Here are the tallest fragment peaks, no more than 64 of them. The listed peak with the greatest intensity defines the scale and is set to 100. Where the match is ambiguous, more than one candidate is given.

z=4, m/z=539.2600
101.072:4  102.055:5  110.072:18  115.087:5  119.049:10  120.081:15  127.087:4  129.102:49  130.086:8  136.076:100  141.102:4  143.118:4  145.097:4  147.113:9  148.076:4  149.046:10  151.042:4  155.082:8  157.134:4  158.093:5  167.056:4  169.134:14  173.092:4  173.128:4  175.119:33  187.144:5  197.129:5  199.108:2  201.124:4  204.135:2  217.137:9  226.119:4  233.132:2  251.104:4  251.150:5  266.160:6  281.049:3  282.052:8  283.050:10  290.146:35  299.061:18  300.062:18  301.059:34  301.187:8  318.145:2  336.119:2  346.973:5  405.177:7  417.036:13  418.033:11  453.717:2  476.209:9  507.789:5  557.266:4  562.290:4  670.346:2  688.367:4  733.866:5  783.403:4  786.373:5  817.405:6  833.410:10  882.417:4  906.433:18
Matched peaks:
imm(E) 102.055
imm(H) 110.072
imm(Y) 136.076
y1-NH3 158.093
y1 175.119
y2 290.146
int. PGY 318.145
b3 336.119
y3 405.177
y8^2 453.717
y4 476.209
y8 906.433
Putative IDs: {"YGDYNKEIHKPGYLAN[+0.9840]DR": "high, 90%"}
Modifications: deamidation on N16
Error: -3.2 ppm
Protein match: Radixin (RDX, P35241)
Residues: 134-151
Neutral mass: 2153.011 Da
Order not shown by the fragments: Y1-D3, Y4-K10, P11-L14

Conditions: Sample: Homo sapiens. Experimental condition: strain: primary human umbilical vein endothelial cells (HUVEC); material: cells; extract: nuclear protein fraction; treatment: untreated control; method: Q Exactive, data-dependent label-free. For digestion, trypsin was used. Fragmentation method: HCD.